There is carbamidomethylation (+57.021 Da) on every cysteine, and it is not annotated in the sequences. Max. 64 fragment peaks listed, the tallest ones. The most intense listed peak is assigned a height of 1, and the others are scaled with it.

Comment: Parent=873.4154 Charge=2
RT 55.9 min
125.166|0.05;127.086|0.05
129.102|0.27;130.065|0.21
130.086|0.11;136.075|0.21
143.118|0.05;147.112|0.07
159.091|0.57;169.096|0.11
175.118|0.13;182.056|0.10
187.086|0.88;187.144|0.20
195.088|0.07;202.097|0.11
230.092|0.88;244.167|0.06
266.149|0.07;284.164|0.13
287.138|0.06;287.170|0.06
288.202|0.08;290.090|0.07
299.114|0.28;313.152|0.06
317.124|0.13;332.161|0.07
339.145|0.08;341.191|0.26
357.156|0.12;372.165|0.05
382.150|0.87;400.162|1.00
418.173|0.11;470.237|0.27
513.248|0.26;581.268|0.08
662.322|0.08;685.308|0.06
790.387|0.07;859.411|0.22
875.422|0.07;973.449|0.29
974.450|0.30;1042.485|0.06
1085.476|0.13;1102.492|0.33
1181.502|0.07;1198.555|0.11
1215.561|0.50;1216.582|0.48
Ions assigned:
147.112,y1 +K
341.191,y3 +GH
470.237,y4 +E
859.411,y7 +NFQ
973.449,y8 +N
1102.492,y9 +E
1215.561,y10 +I
230.092,b1 +(+43.01)-W
317.124,b2 +S
418.173,b3 +T
129.102,y1-18
130.086,y1-17
581.268,y5-17
1085.476,y9-17
1198.555,y10-17
299.114,b2-18
400.162,b3-18
513.248,b4-18
202.097,a1
195.088,internal GH
159.091,imm. W
974.450,y8 M+1
Possible sequences: {"(+43.01)-WSTIIENNFQEGHK": "99%"}
Modified residues: carbamylation on the N-terminus
Formula: C77H112N22O25
Calculated mass: 1744.8169 Da
Intensity explained: 58%
Taxon: Homo sapiens
Observed mass: 1744.816 Da

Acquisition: Organism: Homo sapiens. Proteins were cut into peptides with trypsin. The experiment used HCD for fragmentation.